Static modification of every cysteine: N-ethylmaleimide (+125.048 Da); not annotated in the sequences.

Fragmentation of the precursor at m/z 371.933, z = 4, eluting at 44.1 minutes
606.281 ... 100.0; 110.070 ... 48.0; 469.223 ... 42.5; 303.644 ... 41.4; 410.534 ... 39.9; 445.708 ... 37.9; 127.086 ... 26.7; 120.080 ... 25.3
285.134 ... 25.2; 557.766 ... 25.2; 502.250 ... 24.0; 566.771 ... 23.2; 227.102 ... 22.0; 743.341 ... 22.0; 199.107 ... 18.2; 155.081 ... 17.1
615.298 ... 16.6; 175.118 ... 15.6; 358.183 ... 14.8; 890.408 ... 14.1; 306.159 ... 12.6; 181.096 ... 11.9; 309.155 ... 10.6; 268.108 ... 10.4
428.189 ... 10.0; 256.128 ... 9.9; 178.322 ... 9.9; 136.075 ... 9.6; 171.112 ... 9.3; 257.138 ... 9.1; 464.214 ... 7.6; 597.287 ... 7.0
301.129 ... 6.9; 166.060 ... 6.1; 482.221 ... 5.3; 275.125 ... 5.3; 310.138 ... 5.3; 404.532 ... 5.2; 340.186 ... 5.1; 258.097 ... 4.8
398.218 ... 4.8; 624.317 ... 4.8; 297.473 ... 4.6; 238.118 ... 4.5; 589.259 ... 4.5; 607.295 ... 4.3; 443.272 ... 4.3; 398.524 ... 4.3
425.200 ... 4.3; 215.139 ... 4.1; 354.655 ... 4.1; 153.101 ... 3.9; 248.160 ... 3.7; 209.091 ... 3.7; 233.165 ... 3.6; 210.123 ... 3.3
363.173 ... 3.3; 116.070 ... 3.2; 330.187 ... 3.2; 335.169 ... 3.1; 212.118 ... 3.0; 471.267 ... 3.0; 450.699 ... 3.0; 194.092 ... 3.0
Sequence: GPTPEIFHHYMR (99%)
Molecular formula: C68H97N19O17S
Calculated mass: 1483.7031 Da
Bond coverage: 10 of 11
Order not fixed by the main ion series: G1-P2
Peak annotations:
110.070: immonium H
120.080: immonium F
127.086: a2
136.075: immonium Y
155.081: b2
171.112: int(PT-CO)
175.118: y1
181.096: int(PT-H2O)
199.107: int(PT)
209.091: int(PE-H2O)
227.102: int(PE)
238.118: b3-H2O
256.128: b3
257.138: int(FH-CO)
275.125: int(HH)
285.134: int(FH)
297.473: y6+++
301.129: int(HY)
303.644: y4++
306.159: y2
335.169: y7+++
340.186: int(PEI)
398.218: int(IFH)
410.534: y9+++
425.200: int(PTPE)
445.708: y6++
464.214: b5-H2O
469.223: y3
482.221: b5
502.250: y7++
557.766: y8-H2O++
566.771: y8++
589.259: y4-NH3
606.281: y4
615.298: y9++
624.317: int(PEIFH)
743.341: y5
890.408: y6

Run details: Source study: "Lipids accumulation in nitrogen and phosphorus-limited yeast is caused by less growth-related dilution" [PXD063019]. Organisms in this study: Yarrowia lipolytica and Rhodotorula toruloides. Sample conditions: strain: IFO0880; material: cells; method: label-free data-dependent acquisition, Orbitrap Fusion Lumos. Digestion was done with trypsin. Fragmentation used: HCD.